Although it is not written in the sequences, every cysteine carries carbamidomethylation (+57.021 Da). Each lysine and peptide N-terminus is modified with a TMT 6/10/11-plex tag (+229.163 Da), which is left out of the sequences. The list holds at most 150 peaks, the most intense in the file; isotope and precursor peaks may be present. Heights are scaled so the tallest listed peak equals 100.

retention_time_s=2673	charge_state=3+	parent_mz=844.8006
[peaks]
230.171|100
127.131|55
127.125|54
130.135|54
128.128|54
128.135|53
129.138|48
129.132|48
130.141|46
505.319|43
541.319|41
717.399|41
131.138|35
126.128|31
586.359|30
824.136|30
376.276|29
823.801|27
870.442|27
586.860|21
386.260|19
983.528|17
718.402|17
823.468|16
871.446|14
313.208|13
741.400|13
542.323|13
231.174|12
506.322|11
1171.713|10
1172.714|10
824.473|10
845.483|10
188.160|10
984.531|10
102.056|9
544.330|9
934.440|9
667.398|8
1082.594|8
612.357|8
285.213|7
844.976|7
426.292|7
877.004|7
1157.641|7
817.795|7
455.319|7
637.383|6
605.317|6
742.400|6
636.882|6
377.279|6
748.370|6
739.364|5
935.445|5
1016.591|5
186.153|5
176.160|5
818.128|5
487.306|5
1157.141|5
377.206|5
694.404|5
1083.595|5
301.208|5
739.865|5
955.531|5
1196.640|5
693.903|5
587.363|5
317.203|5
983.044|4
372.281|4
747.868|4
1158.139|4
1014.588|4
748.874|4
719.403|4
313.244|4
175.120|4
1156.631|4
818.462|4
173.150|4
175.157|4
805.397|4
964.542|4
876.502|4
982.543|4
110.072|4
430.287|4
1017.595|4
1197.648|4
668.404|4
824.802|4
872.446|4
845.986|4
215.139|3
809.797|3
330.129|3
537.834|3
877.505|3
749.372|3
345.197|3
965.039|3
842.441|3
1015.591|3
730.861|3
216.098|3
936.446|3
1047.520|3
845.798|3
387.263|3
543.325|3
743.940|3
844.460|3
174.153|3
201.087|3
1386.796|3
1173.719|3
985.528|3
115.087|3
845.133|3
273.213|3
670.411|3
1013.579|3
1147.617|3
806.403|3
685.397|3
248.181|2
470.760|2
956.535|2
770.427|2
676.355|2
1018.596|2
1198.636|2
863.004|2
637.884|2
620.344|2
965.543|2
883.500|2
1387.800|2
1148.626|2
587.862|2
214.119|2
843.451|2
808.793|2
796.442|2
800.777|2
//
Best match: no peptide assigned
Measured neutral mass: 2531.380 Da

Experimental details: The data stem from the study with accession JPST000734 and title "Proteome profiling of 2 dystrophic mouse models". The sample comes from Mus musculus. Conditions of this sample: strain: C57BL/6 background; material: tibialis anterior muscle; health: mixed: healthy and Duchenne muscular dystrophy models; time: 16 weeks of age; multiplexed genotypes: wild type, mdx, mdx52 (3 mice each); fraction: IEF fraction 38. The sample was digested using trypsin. Mass spectrometer: Q Exactive. Fragmentation method: HCD.